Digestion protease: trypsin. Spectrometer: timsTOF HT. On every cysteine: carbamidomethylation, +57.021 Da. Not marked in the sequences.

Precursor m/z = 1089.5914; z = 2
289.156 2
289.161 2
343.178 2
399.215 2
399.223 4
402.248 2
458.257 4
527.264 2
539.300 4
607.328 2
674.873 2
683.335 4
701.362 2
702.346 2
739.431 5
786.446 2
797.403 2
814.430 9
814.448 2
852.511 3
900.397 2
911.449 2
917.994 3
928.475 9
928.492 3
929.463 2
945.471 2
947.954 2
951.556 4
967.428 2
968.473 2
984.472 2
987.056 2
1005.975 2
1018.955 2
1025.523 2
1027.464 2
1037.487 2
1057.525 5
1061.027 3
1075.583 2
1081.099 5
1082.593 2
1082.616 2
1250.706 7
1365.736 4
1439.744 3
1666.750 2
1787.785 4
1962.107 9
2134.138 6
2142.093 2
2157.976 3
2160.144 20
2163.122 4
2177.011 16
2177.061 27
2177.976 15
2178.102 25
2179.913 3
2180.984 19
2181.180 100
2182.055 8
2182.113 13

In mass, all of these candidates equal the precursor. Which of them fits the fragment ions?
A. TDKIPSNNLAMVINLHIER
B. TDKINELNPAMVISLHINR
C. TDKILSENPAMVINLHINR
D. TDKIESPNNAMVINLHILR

TDKINELNPAMVISLHINR, listed as B.

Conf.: 99%
Peak annotations: 289.161 = y2, 402.248 = y3, 458.257 = b4, 539.300 = y4, 683.335 = b6-18, 739.431 = y6, 797.403 = b7-17, 814.430 = b7, 852.511 = y7, 911.449 = b8-17, 928.475 = b8, 951.556 = y8, 1025.523 = b9, 1082.616 = y9, 1250.706 = y11, 1439.744 = b13, 1962.107 = y17